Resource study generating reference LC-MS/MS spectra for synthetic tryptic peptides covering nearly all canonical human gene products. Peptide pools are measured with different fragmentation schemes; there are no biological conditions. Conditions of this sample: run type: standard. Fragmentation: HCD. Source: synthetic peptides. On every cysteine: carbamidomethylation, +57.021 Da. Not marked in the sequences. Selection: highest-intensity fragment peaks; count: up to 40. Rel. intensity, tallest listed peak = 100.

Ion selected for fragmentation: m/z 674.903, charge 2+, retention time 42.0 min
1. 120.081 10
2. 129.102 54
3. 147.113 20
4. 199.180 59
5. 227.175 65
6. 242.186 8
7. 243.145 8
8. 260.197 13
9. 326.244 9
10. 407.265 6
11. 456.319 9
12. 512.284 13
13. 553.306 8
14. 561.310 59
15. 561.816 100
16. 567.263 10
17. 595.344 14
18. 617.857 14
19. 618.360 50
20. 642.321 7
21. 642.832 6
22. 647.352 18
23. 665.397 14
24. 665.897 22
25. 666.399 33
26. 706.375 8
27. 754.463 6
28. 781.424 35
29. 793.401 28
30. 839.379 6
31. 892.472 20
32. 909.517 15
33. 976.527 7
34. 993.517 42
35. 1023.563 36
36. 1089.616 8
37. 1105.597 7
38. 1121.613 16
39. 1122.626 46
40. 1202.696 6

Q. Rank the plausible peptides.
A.
- ILVNKWSTFLK (99%)

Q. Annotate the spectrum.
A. 561.816 = y(9)++, 227.175 = b(2), 199.180 = a(2), 129.102 = y(1)-H2O, 618.360 = y(10)++, 1122.626 = y(9), 1023.563 = y(8), 781.424 = y(6), 666.399 = parent-H2O++ isotope, 665.897 = parent-H2O++, 147.113 = y(1), 909.517 = y(7), 595.344 = y(5), 260.197 = y(2), 512.284 = y(8)++, 120.081 = Imm-F, 326.244 = b(3), 1089.616 = b(9), 243.145 = internal NK, 553.306 = y(9)-NH3++, 242.186 = y(2)-H2O, 1105.597 = y(9)-NH3, 1202.696 = b(10), 754.463 = b(6), 407.265 = y(3)

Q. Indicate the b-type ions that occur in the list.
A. b2, b3, b6, b9 and b10.

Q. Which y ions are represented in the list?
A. y1, y2, y3, y5, y6, y7, y8, y9 and y10.

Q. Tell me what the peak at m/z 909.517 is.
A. Ion y(7) is the peak at m/z 909.517: the last 7 residues (KWSTFLK), charge 1+.